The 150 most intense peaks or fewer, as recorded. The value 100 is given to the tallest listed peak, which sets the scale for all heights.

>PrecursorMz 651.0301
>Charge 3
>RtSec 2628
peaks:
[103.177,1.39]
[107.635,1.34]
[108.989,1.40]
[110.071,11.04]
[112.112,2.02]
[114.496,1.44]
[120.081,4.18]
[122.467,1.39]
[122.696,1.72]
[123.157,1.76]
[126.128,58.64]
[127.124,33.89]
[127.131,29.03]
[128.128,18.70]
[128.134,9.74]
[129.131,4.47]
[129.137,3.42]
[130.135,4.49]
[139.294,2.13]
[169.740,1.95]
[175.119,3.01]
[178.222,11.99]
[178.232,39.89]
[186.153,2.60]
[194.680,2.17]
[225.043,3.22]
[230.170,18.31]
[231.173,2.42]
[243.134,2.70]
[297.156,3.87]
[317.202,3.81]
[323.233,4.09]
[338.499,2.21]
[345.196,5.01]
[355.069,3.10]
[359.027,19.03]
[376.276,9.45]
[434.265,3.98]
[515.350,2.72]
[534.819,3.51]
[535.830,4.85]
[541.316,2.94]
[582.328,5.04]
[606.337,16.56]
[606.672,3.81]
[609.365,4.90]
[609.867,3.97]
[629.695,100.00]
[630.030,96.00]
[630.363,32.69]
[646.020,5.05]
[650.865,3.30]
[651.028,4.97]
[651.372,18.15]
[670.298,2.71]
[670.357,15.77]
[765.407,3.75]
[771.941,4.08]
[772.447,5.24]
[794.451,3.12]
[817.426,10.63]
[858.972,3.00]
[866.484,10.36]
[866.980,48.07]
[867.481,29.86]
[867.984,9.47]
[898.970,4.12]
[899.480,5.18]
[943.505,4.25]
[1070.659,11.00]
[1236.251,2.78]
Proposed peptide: [TMT6plex]-DM[Oxidation]LEFPAQELRK[TMT6plex]
Confidence: 90%
Share of listed intensity explained: 61%
Bonds covered: 5 of 11
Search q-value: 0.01
Protein match: Transcription elongation factor SPT5 (Supt5h, A0A8I5ZR84)
Protein positions: 458-469
Measured neutral mass: 1950.068 Da
Residues the ladder does not order: M2-E4, P6-E9, L10-R11
Fragment matches: 376.28 (y1 +K[TMT6plex]), 323.23 (y3++ +LR), 1070.66 (y7), 535.83 (y7++), 609.37 (y8++ +F), 345.20 (b1 +[TMT6plex]-D), 515.35 (y2-NH3), 541.32 (b3-CH4SO), 670.36 (b4-CH4SO), 817.43 (b5-CH4SO), 317.20 (a1), 629.70 (precursor-CH4SO+++), 651.03 (precursor+++), 120.08 (imm. F), 230.17 (tag ion), 126.13 (reporter ion), 127.12 (reporter ion), 127.13 (reporter ion), 128.13 (reporter ion), 128.13 (reporter ion), 129.13 (reporter ion), 129.14 (reporter ion), 130.14 (reporter ion), 231.17 (tag ion isotope), 609.87 (y8++ isotope), 630.03 (precursor-CH4SO+++ isotope), 630.36 (precursor-CH4SO+++ 2nd isotope)

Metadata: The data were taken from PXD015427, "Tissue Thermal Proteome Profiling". In terms of species, the sample is from Rattus norvegicus. Proteolytic enzyme: trypsin. Recorded with HCD fragmentation (instrument: Q Exactive).